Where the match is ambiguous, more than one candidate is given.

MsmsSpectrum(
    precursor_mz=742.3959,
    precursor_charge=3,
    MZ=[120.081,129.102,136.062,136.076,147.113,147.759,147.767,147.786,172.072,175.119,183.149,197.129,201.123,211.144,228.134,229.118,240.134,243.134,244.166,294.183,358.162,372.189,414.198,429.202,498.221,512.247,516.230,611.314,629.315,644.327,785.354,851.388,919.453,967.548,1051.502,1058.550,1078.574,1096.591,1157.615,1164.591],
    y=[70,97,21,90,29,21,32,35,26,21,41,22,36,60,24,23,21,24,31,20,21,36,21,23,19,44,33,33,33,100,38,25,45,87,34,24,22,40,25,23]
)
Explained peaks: nothing assigned
Best candidate: not identified

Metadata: The biological source of the sample is Borreliella burgdorferi. Sample conditions: run type: fraction series; strain: B31-5A4; extract: total proteome, high pH reversed-phase fractionation; fraction: fraction 2.